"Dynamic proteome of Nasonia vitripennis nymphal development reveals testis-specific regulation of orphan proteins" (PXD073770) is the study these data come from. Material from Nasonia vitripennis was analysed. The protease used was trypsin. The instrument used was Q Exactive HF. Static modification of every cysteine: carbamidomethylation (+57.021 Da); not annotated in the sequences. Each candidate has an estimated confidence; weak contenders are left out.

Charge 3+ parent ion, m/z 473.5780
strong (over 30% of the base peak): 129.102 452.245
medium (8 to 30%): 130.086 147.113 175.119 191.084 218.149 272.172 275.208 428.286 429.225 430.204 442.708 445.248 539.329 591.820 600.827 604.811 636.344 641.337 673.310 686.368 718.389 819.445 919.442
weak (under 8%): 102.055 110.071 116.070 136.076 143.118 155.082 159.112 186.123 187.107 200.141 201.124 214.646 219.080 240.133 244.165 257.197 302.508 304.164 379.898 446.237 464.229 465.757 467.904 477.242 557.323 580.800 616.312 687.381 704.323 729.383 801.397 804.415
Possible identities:
  M[+15.9949]AEEKKEEPLAK: 0.99
Modifications: oxidation on M1
Precursor error: -0.1 ppm
Matched intensity: 54%
Protein match: Uncharacterized protein (A0A7M7IMA8)
Location: 55-66
Residues the ladder does not order: E3-K6, P9-L10
Marked peaks: 102.055 (imm. E), 129.102 (y1-H2O), 130.086 (y1-NH3), 147.113 (y1), 155.082 (b2-CH4SO), 191.084 (a2), 200.141 (y2-H2O), 201.124 (y2-NH3), 214.646 (y4++), 218.149 (y2), 219.080 (b2), 428.286 (y4), 452.245 (precursor-CH4SO+++), 467.904 (precursor-NH3+++), 557.323 (y5), 591.820 (y10-H2O++), 600.827 (y10++), 636.344 (y11++), 686.368 (y6)